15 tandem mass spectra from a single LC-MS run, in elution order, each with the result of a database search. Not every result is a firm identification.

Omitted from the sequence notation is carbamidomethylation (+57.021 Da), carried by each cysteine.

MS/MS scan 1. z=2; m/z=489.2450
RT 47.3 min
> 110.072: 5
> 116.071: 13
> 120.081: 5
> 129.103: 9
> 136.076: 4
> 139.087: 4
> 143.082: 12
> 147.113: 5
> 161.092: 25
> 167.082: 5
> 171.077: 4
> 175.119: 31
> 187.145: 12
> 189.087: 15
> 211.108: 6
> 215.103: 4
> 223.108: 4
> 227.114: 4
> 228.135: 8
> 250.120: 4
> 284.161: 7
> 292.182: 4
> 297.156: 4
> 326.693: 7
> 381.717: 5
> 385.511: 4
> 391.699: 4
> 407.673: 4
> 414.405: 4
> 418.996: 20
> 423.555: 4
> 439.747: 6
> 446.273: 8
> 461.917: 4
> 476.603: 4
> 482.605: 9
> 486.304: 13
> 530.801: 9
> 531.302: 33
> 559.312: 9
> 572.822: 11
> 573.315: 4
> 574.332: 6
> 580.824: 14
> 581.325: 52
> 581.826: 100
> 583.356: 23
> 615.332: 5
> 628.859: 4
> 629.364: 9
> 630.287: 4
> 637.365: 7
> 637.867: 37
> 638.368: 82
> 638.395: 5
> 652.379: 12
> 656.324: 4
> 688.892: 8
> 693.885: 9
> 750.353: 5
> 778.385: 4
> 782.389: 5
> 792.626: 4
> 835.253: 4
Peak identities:
- y1 +R, 175.119
- y4 +PLT, 486.304
- y5 +P, 583.356
- y5 2+, 292.182
- y6 +S[Phospho], 750.353
- b2 +VQ, 228.135
- y6-H3PO4, 652.379
- y6-H3PO4 2+, 326.693
- b2-NH3, 211.108
- b3-H3PO4, 297.156
Putative IDs:
  VQS[Phospho]PPLTR (probable)
Elemental formula: C39H69N12O15P; Source protein: Bromodomain PHD finger transcription factor (Bptf, A2A654); Position in protein: 2466-2473

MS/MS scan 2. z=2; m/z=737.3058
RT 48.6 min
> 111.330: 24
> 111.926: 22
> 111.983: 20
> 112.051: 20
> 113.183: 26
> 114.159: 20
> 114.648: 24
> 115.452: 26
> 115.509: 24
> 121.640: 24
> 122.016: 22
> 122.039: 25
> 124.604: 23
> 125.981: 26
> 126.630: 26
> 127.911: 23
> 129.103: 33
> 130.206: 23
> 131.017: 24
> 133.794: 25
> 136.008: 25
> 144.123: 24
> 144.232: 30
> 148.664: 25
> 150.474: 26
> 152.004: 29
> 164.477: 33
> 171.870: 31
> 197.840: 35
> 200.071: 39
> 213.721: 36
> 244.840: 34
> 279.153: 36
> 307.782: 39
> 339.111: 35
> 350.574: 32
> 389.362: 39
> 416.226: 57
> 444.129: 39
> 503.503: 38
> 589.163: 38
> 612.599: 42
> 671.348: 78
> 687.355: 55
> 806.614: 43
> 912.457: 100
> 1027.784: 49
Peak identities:
- y4, 416.226
- y7 +PGT, 671.348
- y10 +PGS, 912.457
Putative IDs:
  SGYSS[Phospho]PGSPGTPGSR (unlikely)
  SGYS[Phospho]SPGSPGTPGSR (unlikely)
  SGY[Phospho]SSPGSPGTPGSR (unlikely)
Localization is not certain.

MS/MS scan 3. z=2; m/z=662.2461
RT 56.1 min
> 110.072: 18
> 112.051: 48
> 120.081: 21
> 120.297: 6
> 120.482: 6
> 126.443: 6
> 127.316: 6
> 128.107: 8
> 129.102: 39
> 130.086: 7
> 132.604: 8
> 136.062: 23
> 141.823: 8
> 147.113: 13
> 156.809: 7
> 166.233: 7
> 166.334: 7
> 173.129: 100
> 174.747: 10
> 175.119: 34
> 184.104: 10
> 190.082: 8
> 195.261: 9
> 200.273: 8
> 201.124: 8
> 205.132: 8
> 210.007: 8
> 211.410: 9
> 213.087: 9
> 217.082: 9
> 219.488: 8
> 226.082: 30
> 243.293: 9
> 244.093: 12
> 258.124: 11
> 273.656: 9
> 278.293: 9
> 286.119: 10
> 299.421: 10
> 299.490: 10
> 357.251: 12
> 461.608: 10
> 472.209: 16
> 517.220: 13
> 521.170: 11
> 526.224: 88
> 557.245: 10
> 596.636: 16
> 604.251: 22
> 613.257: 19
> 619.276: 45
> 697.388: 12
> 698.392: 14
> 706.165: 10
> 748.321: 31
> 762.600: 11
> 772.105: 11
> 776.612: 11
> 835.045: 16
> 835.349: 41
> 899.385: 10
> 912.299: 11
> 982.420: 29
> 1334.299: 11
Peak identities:
- y1 +R, 175.119
- y3 +CH, 472.209
- y4 +F, 619.276
- y5 +E, 748.321
- y6 +S, 835.349
- y7 +F, 982.420
- y8-H3PO4 2+, 526.224
- b3-H3PO4, 244.093
- prec-H3PO4 2+, 613.257
- imm(H), 110.072
- imm(F), 120.081
Putative IDs:
  SSS[Phospho]FSEFCHR (likely)
  S[Phospho]SSFSEFCHR (unlikely)
  SS[Phospho]SFSEFCHR (unlikely)
Localization is not certain.
Source protein: EEIG family member 2 (Eeig2, Q8BQS4); Position in protein: 195-204

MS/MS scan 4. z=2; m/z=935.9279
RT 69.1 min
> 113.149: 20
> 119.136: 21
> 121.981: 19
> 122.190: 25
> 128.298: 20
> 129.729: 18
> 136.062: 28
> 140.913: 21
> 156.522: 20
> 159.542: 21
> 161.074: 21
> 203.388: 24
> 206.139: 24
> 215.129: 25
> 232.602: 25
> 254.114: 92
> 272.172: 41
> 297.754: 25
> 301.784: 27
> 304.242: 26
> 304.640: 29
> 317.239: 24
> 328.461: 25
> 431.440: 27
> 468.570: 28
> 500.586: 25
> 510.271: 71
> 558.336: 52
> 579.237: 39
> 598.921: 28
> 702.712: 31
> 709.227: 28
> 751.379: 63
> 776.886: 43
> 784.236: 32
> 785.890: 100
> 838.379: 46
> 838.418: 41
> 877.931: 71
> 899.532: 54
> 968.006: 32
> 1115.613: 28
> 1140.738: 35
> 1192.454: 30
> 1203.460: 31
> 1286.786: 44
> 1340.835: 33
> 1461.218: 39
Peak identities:
- y5, 558.336
- y8 +LLD, 899.532
- y10 +TD, 1115.613
- y14 2+, 751.379
- y15-H3PO4 2+, 785.890
Putative IDs:
  TTS[Phospho]PSSDTDLLDRPASK (likely)
  T[Phospho]TSPSSDTDLLDRPASK (unlikely)
Localization is not certain.
Source protein: PHD finger protein 12 (Phf12, Q5SPL2); Position in protein: 129-145

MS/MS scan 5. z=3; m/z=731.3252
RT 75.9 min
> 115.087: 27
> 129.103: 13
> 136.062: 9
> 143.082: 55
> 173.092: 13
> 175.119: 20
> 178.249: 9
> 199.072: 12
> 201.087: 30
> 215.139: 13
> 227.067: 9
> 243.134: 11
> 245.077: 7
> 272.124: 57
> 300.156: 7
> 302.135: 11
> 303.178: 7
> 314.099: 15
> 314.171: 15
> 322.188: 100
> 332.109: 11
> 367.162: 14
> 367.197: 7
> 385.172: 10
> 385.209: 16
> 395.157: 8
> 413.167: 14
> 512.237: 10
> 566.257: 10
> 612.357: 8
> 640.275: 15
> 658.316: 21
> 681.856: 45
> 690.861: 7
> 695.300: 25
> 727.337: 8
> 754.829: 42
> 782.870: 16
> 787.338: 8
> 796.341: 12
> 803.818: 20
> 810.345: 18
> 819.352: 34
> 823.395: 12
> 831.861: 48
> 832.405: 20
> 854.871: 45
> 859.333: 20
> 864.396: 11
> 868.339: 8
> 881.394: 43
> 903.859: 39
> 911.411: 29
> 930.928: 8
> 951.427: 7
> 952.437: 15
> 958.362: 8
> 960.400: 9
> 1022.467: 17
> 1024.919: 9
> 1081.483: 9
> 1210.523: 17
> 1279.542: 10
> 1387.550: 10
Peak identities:
- y1 +R, 175.119
- y2 +Q, 303.178
- y5 +PEE, 658.316
- y13 2+, 796.341
- y14 2+ +A, 831.861
- y15 2+ +V, 881.394
- y16 2+ +V, 930.928
- b2 +ED, 245.077
- b3 +S, 332.109
- y6-H2O, 727.337
- y7-H2O, 864.396
- y8-H3PO4, 951.427
- y9-H3PO4, 1022.467
- y13-H2O 2+, 787.338
- y14-H3PO4 2+, 782.870
- y15-H3PO4 2+, 832.405
- b2-H2O, 227.067
- b3-H2O, 314.099
- b4-H2O, 413.167
- b5-H2O, 512.237
- int VAE, 300.156
- int DSV, 302.135
Putative IDs:
  EDSVVAETQLAS[Phospho]HSPEEQR (possible)
  EDSVVAETQLASHS[Phospho]PEEQR (possible)
Localization is not certain.
Source protein: LIM domain only 7 (Lmo7, A0AAQ4VMW3); Position in protein: 800-818

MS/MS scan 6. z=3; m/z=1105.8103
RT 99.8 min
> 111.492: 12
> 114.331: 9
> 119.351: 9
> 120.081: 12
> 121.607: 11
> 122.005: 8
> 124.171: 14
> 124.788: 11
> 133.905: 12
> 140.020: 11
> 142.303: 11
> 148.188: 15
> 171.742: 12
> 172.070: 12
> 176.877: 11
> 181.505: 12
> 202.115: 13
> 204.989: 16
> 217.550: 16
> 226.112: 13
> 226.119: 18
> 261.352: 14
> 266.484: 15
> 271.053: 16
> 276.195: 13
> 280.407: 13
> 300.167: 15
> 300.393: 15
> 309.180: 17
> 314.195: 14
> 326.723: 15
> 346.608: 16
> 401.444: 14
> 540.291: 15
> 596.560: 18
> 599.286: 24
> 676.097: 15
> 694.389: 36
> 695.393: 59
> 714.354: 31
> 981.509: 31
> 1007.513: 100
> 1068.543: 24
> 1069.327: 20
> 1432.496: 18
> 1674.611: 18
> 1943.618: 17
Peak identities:
- y4, 540.291
- y6 +SS, 714.354
- y9 +PAV, 981.509
- y10 +S, 1068.543
- b5, 599.286
- imm(F), 120.081
Putative IDs:
  IPQMESS[Phospho]PNSSSQDFSTSQESPAVSSHEVR (unlikely)
  IPQMESSPNSSSQDFSTS[Phospho]QESPAVSSHEVR (unlikely)
  IPQMESSPNSSSQDFS[Phospho]TSQESPAVSSHEVR (unlikely)
  IPQMESSPNSSSQDFST[Phospho]SQESPAVSSHEVR (unlikely)
Localization is not certain.

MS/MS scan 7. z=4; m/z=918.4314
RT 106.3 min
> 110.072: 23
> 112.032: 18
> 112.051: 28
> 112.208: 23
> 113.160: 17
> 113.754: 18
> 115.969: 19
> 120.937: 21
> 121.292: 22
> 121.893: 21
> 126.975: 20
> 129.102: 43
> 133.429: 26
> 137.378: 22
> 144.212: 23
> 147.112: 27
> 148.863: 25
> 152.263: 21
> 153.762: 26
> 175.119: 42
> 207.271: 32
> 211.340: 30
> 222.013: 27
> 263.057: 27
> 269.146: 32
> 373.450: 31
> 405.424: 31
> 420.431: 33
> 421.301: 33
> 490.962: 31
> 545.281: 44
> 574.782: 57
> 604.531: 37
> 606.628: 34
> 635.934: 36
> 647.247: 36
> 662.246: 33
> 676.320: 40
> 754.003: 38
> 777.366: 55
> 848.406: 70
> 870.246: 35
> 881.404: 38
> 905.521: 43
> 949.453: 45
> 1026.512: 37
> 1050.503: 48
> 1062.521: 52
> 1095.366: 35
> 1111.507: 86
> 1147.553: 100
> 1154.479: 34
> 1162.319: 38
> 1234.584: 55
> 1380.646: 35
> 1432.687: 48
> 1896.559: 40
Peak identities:
- y1 +R, 175.119
- y5, 545.281
- y6 +M, 676.320
- y7 +T, 777.366
- y8 +A, 848.406
- y9 +T, 949.453
- y10 +T, 1050.503
- y11 +P, 1147.553
- y12 +S, 1234.584
- y14 +PT, 1432.687
- b21-NH3 2+, 1111.507
- imm(H), 110.072
Putative IDs:
  QHSNPGHAGPFPVVS[Phospho]AHNPINPTSPTTATMANANR (possible)
  QHS[Phospho]NPGHAGPFPVVSAHNPINPTSPTTATMANANR (possible)
Localization is not certain.
Source protein: E3 ubiquitin-protein ligase TRIM33 (Trim33, Q99PP7); Position in protein: 636-670

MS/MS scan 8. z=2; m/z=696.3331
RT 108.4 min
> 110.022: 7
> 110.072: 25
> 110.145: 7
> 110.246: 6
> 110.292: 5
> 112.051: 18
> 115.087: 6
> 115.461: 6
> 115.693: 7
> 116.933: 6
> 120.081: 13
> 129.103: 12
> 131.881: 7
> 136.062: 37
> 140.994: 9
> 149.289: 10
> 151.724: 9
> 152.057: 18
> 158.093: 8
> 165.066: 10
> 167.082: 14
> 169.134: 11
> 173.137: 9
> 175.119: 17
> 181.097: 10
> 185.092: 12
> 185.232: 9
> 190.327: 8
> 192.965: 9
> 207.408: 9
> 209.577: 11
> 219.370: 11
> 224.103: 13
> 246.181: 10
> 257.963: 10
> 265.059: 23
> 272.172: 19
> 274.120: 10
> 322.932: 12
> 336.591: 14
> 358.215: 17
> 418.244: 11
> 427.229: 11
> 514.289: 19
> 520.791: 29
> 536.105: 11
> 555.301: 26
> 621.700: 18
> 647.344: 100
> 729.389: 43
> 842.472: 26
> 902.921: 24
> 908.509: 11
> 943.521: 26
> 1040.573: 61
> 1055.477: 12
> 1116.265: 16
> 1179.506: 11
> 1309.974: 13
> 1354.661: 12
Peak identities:
- y1 +R, 175.119
- y2 +P, 272.172
- y7, 729.389
- y8 +L, 842.472
- y9 +T, 943.521
- y10 +P, 1040.573
- y10 2+, 520.791
- b2 +SP, 185.092
- y1-NH3, 158.093
- y11-H3PO4 2+, 555.301
- b2-H2O, 167.082
- prec-H3PO4 2+, 647.344
Putative IDs:
  SPS[Phospho]PTLGESLAPR (likely)
  S[Phospho]PSPTLGESLAPR (unlikely)
Localization is not certain.
Source protein: Pleckstrin homology-like domain family B member 1 (Phldb1, Q6PDH0); Position in protein: 520-532

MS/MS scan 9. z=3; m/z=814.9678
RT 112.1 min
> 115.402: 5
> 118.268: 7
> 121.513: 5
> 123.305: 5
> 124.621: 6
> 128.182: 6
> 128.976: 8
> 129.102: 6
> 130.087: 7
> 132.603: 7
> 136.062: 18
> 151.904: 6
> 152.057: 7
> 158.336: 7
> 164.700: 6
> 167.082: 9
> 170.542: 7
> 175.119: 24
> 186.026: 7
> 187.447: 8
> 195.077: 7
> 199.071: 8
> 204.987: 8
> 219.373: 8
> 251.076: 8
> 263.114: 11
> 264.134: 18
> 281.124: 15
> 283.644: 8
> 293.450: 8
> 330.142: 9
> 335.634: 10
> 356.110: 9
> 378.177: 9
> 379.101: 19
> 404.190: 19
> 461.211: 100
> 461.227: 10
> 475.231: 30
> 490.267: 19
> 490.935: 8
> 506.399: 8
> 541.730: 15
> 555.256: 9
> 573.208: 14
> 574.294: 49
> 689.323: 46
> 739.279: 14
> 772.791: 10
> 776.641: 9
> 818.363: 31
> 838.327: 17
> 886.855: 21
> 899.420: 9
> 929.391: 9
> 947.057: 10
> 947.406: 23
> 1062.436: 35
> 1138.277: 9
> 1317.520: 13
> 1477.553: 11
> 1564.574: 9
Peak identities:
- y1 +R, 175.119
- y4 +GGD, 404.190
- y5 +G, 461.211
- y6 +L, 574.294
- y7 +D, 689.323
- y8 +E, 818.363
- y9 +E, 947.406
- y10 +D, 1062.436
- b3 +NPS[Phospho], 379.101
- b5 +PP, 573.208
- y3-NH3, 330.142
- y9-H2O, 929.391
- y13-H3PO4, 1317.520
- y14-H3PO4, 1477.553
- y14-H3PO4 2+, 739.279
- y16-H3PO4 2+, 838.327
- y17-H3PO4 2+, 886.855
- b2-NH3, 195.077
- b3-H3PO4, 281.124
- b4-H3PO4, 378.177
- b5-H3PO4, 475.231
- int PPPPT, 490.267
Putative IDs:
  NPS[Phospho]PPPPTCGS[Phospho]EDEEDLGGGDR (confident)
Elemental formula: C91H141N27O46P2S; Source protein: Protein SAAL1 (Saal1, Q9D2C2); Position in protein: 4-25

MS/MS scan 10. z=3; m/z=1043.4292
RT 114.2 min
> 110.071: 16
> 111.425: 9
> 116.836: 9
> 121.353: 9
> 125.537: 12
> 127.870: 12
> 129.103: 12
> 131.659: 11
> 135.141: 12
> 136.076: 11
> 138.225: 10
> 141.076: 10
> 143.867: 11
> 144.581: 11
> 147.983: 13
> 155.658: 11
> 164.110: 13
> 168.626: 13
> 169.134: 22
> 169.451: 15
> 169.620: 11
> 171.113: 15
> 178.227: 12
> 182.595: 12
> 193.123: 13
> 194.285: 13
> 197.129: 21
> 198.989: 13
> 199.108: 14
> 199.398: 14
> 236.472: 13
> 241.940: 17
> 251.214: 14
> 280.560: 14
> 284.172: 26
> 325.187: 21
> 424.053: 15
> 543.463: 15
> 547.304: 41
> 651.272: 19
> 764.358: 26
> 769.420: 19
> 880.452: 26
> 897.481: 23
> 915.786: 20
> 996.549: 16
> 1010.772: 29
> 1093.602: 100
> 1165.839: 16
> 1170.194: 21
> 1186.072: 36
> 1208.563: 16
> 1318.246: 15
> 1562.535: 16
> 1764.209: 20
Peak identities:
- y2 +HK, 284.172
- y7, 769.420
- y8 +Q, 897.481
- y9 +V, 996.549
- y10 +P, 1093.602
- y10 2+, 547.304
- b2 +TP, 199.108
- b6, 651.272
- b7 +L, 764.358
- y1-H2O, 129.103
- y8-NH3, 880.452
- a2, 171.113
- prec-H3PO4 3+, 1010.772
- int PVQ, 325.187
- imm(H), 110.071
- imm(Y), 136.076
Putative IDs:
  TPEEHGLYDGS[Phospho]TDEES[Phospho]GAPVQAAETLHK (unlikely)
  TPEEHGLYDGST[Phospho]DEES[Phospho]GAPVQAAETLHK (unlikely)
  TPEEHGLYDGS[Phospho]T[Phospho]DEESGAPVQAAETLHK (unlikely)
  TPEEHGLY[Phospho]DGSTDEES[Phospho]GAPVQAAETLHK (unlikely)
Localization is not certain.

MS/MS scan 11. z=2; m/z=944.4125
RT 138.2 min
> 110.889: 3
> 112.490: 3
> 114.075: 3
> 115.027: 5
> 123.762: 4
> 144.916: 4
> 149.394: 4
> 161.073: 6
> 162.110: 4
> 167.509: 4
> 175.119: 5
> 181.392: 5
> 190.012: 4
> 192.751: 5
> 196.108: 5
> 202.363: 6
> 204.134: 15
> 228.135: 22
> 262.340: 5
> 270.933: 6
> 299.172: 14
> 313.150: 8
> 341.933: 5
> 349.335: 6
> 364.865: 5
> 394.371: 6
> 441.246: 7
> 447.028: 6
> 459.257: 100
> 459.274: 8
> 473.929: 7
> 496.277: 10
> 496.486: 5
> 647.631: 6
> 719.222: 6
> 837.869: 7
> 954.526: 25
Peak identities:
- y2 +GK, 204.134
- y5 +PGT, 459.257
- y10, 954.526
- b2 +NL, 228.135
- b3 +A, 299.172
- y5-H2O, 441.246
- int PGTG, 313.150
- int PPSTI, 496.277
Putative IDs:
  NLATS[Phospho]ADT[Phospho]PPSTIPGTGK (possible)
  NLAT[Phospho]SADT[Phospho]PPSTIPGTGK (unlikely)
  NLAT[Phospho]S[Phospho]ADTPPSTIPGTGK (unlikely)
Localization is not certain.
Source protein: Serine/threonine-protein kinase SMG1 (Smg1, Q8BKX6); Position in protein: 3563-3580

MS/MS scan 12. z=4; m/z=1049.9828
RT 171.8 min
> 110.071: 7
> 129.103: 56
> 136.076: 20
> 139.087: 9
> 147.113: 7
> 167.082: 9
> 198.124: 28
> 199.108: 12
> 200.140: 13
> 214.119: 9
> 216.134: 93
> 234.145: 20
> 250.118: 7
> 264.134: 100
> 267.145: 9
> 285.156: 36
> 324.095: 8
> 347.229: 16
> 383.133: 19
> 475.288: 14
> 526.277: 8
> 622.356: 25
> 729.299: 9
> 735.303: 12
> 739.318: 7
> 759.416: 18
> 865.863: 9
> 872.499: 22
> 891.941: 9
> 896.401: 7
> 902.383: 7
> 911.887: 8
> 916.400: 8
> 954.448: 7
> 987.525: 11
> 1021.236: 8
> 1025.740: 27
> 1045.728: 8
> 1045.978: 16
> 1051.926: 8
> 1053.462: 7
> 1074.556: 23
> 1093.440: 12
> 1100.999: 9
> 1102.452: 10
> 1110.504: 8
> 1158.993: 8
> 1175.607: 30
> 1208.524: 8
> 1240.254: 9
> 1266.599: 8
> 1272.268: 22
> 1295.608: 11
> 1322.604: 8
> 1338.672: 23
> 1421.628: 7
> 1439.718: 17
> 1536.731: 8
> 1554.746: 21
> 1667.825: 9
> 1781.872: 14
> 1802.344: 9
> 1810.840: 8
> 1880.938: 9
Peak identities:
- y1 +K, 147.113
- y2 +S, 234.145
- y3 +I, 347.229
- y4 +Q, 475.288
- y5 +F, 622.356
- y6 +H, 759.416
- y7 +L, 872.499
- y8 +D, 987.525
- y9 +S, 1074.556
- y10 +T, 1175.607
- y11 +Y, 1338.672
- y12 +T, 1439.718
- y13 +D, 1554.746
- y14 +L, 1667.825
- y15 +N, 1781.872
- y16 +V, 1880.938
- y31 2+, 1810.840
- y33 3+ +PP, 1272.268
- y33 4+, 954.448
- b2 +SK, 216.134
- b3 +S[Phospho], 383.133
- b15 2+, 865.863
- b18 2+ +EDQ, 1051.926
- b19 2+ +T, 1102.452
- b19 3+, 735.303
- b20 2+ +L, 1158.993
- b21 2+ +V, 1208.524
- y1-H2O, 129.103
- y13-H2O, 1536.731
- y31-NH3 2+, 1802.344
- b2-H2O, 198.124
- b2-NH3, 199.108
- b3-H3PO4, 285.156
- b19-H3PO4 2+, 1053.462
- b19-H2O 2+, 1093.440
- prec-NH3 4+, 1045.728
- int AK, 200.140
- int VN, 214.119
- int LHFQ, 526.277
- imm(H), 110.071
- imm(Y), 136.076
- prec-NH3 4+ iso1, 1045.978
Putative IDs:
  SKS[Phospho]PPPPEEEAKDEEEDQTLVNLDTYTSDLHFQISK (probable)
  S[Phospho]KSPPPPEEEAKDEEEDQTLVNLDTYTSDLHFQISK (unlikely)
Localization is not certain.
Elemental formula: C178H275N44O71P; Source protein: Heterogeneous nuclear ribonucleoprotein U-like protein 2 (Hnrnpul2, Q00PI9); Position in protein: 224-259

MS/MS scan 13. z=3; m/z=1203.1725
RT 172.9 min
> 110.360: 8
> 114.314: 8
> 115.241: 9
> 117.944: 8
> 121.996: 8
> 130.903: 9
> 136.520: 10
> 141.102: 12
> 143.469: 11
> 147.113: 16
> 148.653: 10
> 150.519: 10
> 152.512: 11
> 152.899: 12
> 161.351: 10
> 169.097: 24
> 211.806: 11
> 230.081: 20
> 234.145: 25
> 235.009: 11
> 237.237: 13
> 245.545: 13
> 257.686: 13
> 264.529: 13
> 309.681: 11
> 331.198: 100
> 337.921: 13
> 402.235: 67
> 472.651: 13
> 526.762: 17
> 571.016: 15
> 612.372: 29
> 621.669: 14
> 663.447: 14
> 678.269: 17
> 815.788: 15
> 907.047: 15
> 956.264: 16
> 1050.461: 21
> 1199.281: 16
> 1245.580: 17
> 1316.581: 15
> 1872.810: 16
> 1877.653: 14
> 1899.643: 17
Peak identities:
- y1 +K, 147.113
- y2 +S, 234.145
- y3 +P, 331.198
- y4 +A, 402.235
- y6 +PI, 612.372
- b10, 1050.461
- y12-H3PO4, 1245.580
Putative IDs:
  YM[Oxidation]AENPTAGVVQEEEEDNLEYDS[Phospho]DGNPIAPSK (possible)

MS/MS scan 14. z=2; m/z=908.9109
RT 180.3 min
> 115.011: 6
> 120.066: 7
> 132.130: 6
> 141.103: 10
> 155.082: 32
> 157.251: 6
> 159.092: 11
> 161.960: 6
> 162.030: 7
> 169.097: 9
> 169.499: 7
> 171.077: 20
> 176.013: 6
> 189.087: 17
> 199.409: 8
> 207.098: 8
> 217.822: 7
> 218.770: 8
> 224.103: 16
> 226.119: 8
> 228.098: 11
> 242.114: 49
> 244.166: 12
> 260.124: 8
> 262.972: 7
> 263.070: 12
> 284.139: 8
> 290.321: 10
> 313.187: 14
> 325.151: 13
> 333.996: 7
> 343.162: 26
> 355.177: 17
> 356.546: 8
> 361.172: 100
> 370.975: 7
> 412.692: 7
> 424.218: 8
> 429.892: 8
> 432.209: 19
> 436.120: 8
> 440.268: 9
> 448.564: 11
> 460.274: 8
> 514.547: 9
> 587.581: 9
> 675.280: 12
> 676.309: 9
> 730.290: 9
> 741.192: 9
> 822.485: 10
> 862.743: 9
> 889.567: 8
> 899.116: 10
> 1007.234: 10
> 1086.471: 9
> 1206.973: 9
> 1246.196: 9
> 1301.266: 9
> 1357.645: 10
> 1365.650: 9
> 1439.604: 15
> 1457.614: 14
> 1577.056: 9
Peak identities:
- y2 +PK, 244.166
- y6, 676.309
- y12 2+, 675.280
- b2 +AP, 169.097
- b3 +W, 355.177
- y3-H3PO4, 313.187
- a2, 141.103
- imm(W), 159.092
Putative IDs:
  APWIPPNPTS[Phospho]PPAS[Phospho]PK (likely)
  APWIPPNPT[Phospho]SPPAS[Phospho]PK (unlikely)
Localization is not certain.

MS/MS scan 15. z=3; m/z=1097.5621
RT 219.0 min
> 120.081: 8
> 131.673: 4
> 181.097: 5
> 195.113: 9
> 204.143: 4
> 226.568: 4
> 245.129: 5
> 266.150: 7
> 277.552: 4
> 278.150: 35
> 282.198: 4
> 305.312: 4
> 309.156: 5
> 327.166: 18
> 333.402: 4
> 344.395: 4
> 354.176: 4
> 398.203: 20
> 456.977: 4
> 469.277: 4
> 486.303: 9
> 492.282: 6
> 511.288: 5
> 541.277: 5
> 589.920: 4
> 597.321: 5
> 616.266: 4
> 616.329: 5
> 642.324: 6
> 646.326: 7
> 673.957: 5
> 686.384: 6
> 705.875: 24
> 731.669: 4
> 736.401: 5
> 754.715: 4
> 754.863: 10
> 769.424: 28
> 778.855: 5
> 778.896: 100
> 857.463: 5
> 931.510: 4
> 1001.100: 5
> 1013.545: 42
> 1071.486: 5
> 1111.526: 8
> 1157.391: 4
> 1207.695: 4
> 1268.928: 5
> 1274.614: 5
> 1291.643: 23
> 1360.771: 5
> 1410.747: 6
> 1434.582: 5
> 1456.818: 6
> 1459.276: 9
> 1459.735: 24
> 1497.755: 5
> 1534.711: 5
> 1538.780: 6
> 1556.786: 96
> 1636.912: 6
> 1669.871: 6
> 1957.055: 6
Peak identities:
- y4, 486.303
- y7 +FSH, 857.463
- y11, 1291.643
- y11 2+, 646.326
- y13 +PA, 1459.735
- y14 +P, 1556.786
- y14 2+, 778.896
- y15 +L, 1669.871
- b10, 1111.526
- y4-NH3, 469.277
- y11-NH3, 1274.614
- y14-H2O, 1538.780
- b2-H3PO4, 181.097
- b3-H3PO4, 278.150
- b8-H3PO4, 769.424
- b10-H3PO4, 1013.545
- b14-H3PO4, 1410.747
- b16-H3PO4, 1636.912
- int PP, 195.113
- int PF, 245.129
- int PPA, 266.150
- int PTQ-H2O, 309.156
- int PTQ, 327.166
- int PTQA, 398.203
- int PPSPL, 492.282
- int PTQAI, 511.288
- int PFPTQA, 642.324
- imm(F), 120.081
Putative IDs:
  T[Phospho]PPPPSPLPFPTQAILPPAPSSYFSHPTIR (likely)
  TPPPPS[Phospho]PLPFPTQAILPPAPSSYFSHPTIR (unlikely)
Localization is not certain.
Source protein: Nuclear factor 1 B-type (Nfib, P97863); Position in protein: 359-388

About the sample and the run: Material from Mus musculus was analysed. The sample: material: cerebellar neural progenitor cells (primary culture); extract: phosphopeptides. Enzyme used for proteolysis: trypsin. MS instrument: LTQ Orbitrap Elite.